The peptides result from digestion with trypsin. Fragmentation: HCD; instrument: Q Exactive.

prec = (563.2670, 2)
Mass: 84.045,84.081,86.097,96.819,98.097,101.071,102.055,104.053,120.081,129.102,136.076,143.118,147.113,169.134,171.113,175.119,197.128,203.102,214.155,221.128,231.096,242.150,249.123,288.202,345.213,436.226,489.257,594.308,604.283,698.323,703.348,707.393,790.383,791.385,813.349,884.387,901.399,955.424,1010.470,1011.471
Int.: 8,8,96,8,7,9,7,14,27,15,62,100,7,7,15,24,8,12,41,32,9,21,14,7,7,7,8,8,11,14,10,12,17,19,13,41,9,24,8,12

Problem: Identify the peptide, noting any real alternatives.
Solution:
1. [+57.0215]-IAADFDNFR (highly likely)

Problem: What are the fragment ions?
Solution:
m/z 86.097: imm L/I
m/z 120.081: imm F
m/z 143.118: a1
m/z 171.113: b1
m/z 175.119: y1
m/z 214.155: a2
m/z 242.150: b2
m/z 436.226: y3
m/z 698.323: y5
m/z 813.349: y6
m/z 884.387: y7
m/z 955.424: y8

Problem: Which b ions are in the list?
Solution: b1 and b2.

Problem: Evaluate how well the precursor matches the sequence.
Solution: The deviation from the calculated m/z of 563.2698 is -5.0 ppm.